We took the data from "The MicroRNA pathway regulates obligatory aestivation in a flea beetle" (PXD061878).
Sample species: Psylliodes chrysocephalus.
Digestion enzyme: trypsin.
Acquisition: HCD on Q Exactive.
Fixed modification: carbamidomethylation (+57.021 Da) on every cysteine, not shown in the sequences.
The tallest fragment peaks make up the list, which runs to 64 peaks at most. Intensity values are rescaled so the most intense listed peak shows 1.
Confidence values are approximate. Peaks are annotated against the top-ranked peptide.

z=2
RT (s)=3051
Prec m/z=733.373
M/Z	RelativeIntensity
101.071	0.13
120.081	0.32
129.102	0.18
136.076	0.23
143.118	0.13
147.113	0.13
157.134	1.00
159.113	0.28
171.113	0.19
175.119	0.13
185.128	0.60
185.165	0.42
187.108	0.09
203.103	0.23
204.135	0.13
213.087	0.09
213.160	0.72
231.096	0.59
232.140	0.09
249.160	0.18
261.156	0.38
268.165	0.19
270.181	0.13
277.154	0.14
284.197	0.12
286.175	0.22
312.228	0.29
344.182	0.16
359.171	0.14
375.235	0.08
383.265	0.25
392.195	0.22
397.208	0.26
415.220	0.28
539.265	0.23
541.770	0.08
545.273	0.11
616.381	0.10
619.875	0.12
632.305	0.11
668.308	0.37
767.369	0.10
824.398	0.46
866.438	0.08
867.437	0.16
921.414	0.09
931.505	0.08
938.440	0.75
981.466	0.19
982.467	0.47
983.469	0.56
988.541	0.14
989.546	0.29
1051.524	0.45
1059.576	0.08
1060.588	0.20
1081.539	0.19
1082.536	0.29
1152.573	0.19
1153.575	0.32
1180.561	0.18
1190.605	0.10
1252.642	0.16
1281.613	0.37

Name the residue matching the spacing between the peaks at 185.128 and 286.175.
Measured gap 101.047 versus residue mass 101.048: a match to threonine (T).

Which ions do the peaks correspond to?
147.11 -> y1 +K, 204.14 -> y2 +G, 261.16 -> y3 +G, 392.20 -> y4 +M, 539.27 -> y5 +F, 668.31 -> y6 +E, 767.37 -> y7 +V, 824.40 -> y8 +G, 938.44 -> y9 +N, 1051.52 -> y10 +L, 1180.56 -> y11 +E, 1281.61 -> y12 +T, 185.13 -> b2 +AI, 286.18 -> b3 +T, 415.22 -> b4 +E, 129.10 -> y1-H2O, 187.11 -> y2-NH3, 921.41 -> y9-NH3, 632.31 -> y12-H2O^2, 268.17 -> b3-H2O, 397.21 -> b4-H2O, 157.13 -> a2, 203.10 -> internal-TE-CO, 213.09 -> internal-TE-H2O, 231.10 -> internal-TE, 344.18 -> internal-ITE, 120.08 -> imm(F)

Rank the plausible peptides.
1. AITELNGVEFMGGK 0.99

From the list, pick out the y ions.
y1, y2, y3, y4, y5, y6, y7, y8, y9, y10, y11 and y12.

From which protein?
RRM domain-containing protein (PSYICH_LOCUS2705, A0A9P0CIU7), residues 59 to 72.

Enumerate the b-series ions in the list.
b2, b3 and b4.